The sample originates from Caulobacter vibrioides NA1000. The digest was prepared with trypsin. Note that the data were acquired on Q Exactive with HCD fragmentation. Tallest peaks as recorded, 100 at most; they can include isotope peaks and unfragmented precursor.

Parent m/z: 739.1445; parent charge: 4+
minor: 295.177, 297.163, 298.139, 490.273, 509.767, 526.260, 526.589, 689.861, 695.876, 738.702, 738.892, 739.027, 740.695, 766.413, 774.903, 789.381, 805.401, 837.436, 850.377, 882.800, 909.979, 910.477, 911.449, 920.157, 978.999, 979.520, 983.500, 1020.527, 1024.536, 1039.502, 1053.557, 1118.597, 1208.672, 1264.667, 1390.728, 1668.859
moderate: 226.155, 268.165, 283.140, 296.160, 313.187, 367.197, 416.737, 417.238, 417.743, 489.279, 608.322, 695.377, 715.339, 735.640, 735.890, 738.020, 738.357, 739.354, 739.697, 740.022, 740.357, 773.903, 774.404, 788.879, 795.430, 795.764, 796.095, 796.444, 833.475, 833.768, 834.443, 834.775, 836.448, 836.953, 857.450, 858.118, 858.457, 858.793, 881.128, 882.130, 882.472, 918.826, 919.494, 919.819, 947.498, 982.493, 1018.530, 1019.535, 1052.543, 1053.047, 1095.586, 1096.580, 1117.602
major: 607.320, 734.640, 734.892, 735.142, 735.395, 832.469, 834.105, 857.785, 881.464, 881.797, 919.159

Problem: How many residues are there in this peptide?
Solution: Peptide length = 28 residues.

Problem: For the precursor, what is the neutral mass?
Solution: 2952.549 Da. Working: subtract the proton mass 1.00728 from the m/z, then multiply by 4.

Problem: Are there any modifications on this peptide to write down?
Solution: No modification to report.

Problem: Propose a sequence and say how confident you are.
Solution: QAIAADSALRPAEIPANFVADPKPAYTR [0.99]

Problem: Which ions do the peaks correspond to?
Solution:
734.892: precursor-NH3++++
735.142: precursor-NH3++++ isotope
881.464: y25+++ isotope
832.469: y7
607.320: y5
735.395: precursor-NH3++++ 2nd isotope
881.797: y25+++ 2nd isotope
734.640: precursor-H2O++++
919.159: y26+++ isotope
857.785: y24+++ isotope
834.105: y23+++ isotope
416.737: y7++
881.128: y25+++
857.450: y24+++
834.443: y23+++ 2nd isotope
858.118: y24+++ 2nd isotope
833.475: y7 isotope
882.130: y25+++ 3rd isotope
296.160: b3-NH3
1018.530: y9
919.494: y26+++ 2nd isotope
918.826: y26+++
833.768: y23+++
795.764: y22+++ isotope
608.322: y5 isotope
795.430: y22+++
858.457: y24+++ 3rd isotope
417.238: y7++ isotope
735.640: precursor-NH3++++ 3rd isotope
313.187: b3
774.404: y14++ isotope
226.155: int PK
367.197: b4-NH3
1019.535: y9 isotope
796.095: y22+++ 2nd isotope
834.775: y23+++ 3rd isotope
283.140: int PAN
1052.543: b21-H2O++
947.498: y8
1117.602: y10
773.903: y14++
836.448: b17-H2O++
695.377: b14-H2O++
836.953: b17-H2O++ isotope
1053.047: b21-H2O++ isotope
417.743: y7++ 2nd isotope
295.177: b3-H2O
1118.597: y10 isotope
695.876: b14-H2O++ isotope
1053.557: b21-H2O++ 2nd isotope
979.520: b10-H2O
909.979: b18-H2O++
689.861: y12++
766.413: y21+++
490.273: b10-H2O++
509.767: y9++
910.477: b18-H2O++ isotope
1264.667: y11
297.163: b3-NH3 isotope
774.903: y14++ 2nd isotope
298.139: int PAE
978.999: y18++
1390.728: b14-NH3

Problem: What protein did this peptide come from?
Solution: Peptidase, M14 family (CCNA_00313, A0A0H3C5L8), residues 355 to 382.

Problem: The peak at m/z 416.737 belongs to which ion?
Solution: m/z 416.737 is due to y7++, that is, the last 7 residues (PKPAYTR), charge 2+.